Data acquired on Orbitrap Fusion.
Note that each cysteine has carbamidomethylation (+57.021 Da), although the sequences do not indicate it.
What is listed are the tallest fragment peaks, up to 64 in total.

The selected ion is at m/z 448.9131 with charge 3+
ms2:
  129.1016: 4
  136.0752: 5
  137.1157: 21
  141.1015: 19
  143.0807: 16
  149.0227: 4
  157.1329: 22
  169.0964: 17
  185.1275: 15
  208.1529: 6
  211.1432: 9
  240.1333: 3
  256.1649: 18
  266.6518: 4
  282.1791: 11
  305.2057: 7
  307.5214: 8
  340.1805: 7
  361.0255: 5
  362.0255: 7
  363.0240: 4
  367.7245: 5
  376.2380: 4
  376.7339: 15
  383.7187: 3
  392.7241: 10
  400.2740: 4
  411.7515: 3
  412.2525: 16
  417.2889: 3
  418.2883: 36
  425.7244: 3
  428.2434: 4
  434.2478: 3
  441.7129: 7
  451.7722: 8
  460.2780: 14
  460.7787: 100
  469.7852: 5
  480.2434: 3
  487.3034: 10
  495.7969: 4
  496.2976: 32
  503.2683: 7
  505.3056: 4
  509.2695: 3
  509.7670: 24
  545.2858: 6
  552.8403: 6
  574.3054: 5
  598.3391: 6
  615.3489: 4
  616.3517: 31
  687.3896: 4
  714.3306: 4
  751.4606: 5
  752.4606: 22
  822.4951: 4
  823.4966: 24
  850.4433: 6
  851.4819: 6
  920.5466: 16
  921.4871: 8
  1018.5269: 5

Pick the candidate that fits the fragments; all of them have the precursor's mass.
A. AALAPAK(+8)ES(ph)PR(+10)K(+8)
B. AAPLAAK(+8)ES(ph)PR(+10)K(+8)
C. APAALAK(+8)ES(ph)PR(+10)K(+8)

Answer: A

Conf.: 0.99
Assigned peaks: y1-H2O (137.1157), AP-CO internal (141.1015), b2 (143.0807), AL-CO internal (157.1329), AP internal (169.0964), AL internal (185.1275), AK(+8) internal (208.1529), APA internal (240.1333), b3 (256.1649), LAP internal (282.1791), PAK(+8) internal (305.2057), APAK(+8) internal (376.2380), y6-H3PO4 2+ (376.7339), y3-H2O (400.2740), y7-H3PO4 2+ (412.2525), y3 (418.2883), y6 2+ (425.7244), PAK(+8)E internal (434.2478), y8-H3PO4 2+ (460.7787), y4-H3PO4 (487.3034), y9-H3PO4 2+ (496.2976), y8 2+ (509.7670), y9 2+ (545.2858), y10-H3PO4 2+ (552.8403), y5-H3PO4 (616.3517), y5 (714.3306), y6-H3PO4 (752.4606), y7-H3PO4 (823.4966), y6 (850.4433), y8-H3PO4 (920.5466), y8 (1018.5269)